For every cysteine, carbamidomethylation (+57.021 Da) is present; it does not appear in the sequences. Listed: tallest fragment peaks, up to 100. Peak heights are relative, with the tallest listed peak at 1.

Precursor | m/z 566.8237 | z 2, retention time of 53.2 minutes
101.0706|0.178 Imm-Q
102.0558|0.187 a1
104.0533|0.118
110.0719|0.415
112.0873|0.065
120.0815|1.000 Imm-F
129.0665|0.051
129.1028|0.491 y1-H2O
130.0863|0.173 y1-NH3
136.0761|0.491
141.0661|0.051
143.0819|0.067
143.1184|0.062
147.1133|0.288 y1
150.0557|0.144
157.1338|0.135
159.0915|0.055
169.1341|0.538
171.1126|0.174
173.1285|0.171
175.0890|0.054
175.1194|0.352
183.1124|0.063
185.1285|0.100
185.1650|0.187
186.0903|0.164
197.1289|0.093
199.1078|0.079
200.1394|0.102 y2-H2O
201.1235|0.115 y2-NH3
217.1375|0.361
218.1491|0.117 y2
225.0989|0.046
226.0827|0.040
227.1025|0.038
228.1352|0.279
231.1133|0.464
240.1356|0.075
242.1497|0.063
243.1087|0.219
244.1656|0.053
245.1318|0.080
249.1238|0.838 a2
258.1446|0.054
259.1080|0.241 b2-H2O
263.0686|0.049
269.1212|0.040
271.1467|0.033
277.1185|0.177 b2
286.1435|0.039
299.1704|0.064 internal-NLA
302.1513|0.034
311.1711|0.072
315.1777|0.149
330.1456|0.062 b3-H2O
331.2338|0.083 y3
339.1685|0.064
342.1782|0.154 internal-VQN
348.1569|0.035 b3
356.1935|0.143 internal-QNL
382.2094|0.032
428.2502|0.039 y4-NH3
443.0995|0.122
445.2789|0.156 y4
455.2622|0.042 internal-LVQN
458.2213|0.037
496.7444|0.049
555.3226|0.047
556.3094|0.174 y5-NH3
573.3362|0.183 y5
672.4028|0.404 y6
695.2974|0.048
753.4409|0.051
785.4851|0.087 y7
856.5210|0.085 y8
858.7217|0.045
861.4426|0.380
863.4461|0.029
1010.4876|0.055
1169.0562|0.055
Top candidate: EFALVQNLAK
Confidence: almost certain
Mods: none
Elemental formula: C52H85N13O15
Calculated mass: 1131.6288 Da
Precursor error: +3.6 ppm
Share of listed intensity explained: 45%
Cleavages seen: 8 of 9
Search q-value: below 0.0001

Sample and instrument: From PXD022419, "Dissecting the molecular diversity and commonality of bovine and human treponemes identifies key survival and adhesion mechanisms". Sample conditions: material: cell pellet. Digestion of the proteins employed trypsin. Acquisition instrument: Q Exactive.